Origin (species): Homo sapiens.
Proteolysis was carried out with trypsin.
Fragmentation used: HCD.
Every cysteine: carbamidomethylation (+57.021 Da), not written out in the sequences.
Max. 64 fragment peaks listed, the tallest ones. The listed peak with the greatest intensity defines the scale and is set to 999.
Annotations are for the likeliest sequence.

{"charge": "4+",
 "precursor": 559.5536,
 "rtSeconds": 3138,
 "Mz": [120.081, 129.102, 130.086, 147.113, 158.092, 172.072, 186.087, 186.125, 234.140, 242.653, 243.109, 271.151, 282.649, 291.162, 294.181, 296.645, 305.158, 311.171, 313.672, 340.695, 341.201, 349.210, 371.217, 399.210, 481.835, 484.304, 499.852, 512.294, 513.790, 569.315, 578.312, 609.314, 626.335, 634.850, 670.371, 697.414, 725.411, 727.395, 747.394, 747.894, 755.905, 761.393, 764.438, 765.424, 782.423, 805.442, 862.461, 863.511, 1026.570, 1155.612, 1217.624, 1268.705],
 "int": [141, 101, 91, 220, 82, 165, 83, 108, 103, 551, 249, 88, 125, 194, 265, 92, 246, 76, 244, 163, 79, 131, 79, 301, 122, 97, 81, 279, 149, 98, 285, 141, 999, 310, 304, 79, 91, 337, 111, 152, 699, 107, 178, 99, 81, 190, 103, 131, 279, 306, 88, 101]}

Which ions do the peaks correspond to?
626.335 (b6), 755.905 (y13²⁺), 727.395 (y12²⁺), 634.850 (y10²⁺), 1155.612 (y9), 670.371 (y11²⁺), 399.210 (b4), 578.312 (y9²⁺), 512.294 (b5), 1026.570 (y8), 294.181 (y2), 243.109 (GNA internal), 305.158 (b6-NH3²⁺), 313.672 (b6²⁺), 147.113 (y1), 805.442 (y14²⁺), 764.438 (y6), 172.072 (GN internal), 747.894 (y13-NH3²⁺ M+1), 513.790 (y8²⁺), 120.081 (F immonium), 609.314 (b6-NH3), 863.511 (y7), 747.394 (y13-NH3²⁺), 862.461 (y15²⁺), 129.102 (y1-H2O), 1268.705 (y10), 130.086 (y1-NH3), 725.411 (b7), 271.151 (b3), 186.087 (NA internal), 158.092 (NA-CO internal), 782.423 (b8), 371.217 (a4), 697.414 (a7)

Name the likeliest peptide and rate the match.
#1 GGRQINVGNALEYVSRNIFK (near certain)

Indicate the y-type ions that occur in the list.
y1, y2, y6, y7, y8, y9, y10, y11, y12, y13, y14 and y15.

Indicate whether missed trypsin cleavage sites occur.
2; cleavage was missed after R3 and R16.

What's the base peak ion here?
You are looking at b6 at m/z 626.335, which corresponds to the first 6 residues (GGRQIN), charge 1+.